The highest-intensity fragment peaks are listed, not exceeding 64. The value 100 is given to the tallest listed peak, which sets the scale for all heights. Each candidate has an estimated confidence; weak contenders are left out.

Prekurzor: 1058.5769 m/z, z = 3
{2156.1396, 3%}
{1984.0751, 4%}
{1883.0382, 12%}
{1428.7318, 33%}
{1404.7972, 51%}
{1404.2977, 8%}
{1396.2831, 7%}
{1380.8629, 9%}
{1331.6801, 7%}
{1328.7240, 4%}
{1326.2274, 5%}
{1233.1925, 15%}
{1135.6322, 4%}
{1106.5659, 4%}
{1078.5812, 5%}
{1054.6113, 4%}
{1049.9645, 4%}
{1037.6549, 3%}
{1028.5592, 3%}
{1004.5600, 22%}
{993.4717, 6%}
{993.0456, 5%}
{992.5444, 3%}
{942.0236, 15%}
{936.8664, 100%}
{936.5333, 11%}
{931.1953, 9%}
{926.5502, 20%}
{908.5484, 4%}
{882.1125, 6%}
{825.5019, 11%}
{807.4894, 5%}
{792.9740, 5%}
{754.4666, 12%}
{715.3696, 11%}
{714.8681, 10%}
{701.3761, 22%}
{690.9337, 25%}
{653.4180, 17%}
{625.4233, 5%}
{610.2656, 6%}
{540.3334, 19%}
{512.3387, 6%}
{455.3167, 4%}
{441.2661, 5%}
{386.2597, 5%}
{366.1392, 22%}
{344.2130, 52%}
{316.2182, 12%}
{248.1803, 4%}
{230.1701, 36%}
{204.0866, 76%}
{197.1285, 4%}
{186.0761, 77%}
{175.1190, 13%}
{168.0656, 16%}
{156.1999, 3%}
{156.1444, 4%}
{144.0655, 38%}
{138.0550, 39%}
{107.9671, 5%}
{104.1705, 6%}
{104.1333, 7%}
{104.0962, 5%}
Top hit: [+229.1629]-NPVITATPK[+229.1629]PPQIYEPVC[+57.0215]GIR with O-linked sugar of composition HexNAc1Hex1 (+365.132 Da) (unlocalised) 0.90
Observed mass: 3172.709 Da
Peak annotations:
oxonium HexNAc fragment: 138.0550
oxonium HexNAc fragment: 144.0655
oxonium HexNAc-2H2O: 168.0656
y1: 175.1190
oxonium HexNAc-H2O: 186.0761
PV internal: 197.1285
oxonium HexNAc: 204.0866
intact tag: 230.1701
a1: 316.2182
b1: 344.2130
oxonium HexHexNAc: 366.1392
b2: 441.2661
PK[+229.1629] internal: 455.3167
a3: 512.3387
b3: 540.3334
a4: 625.4233
b4: 653.4180
b9^2: 690.9337
y6: 701.3761
y12^2: 714.8681
y12^2+i: 715.3696
b5: 754.4666
b6-H2O: 807.4894
b6: 825.5019
b7: 926.5502
Y0^3: 936.8664
y14^2: 942.0236
y15^2: 992.5444
y15^2+i: 993.0456
Y1^3: 1004.5600
b15^2: 1054.6113
y17^2: 1078.5812
y9: 1106.5659
y20^2: 1233.1925
y11: 1331.6801
b9: 1380.8629
Y0^2: 1404.7972
y12: 1428.7318
y14: 1883.0382
y15: 1984.0751

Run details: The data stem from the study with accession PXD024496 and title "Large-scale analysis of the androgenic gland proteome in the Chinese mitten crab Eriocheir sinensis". Source organism: Eriocheir sinensis. The sample: material: androgenic gland. Protein cleavage by trypsin. Fragmentation was carried out by HCD, with Q Exactive HF as the instrument.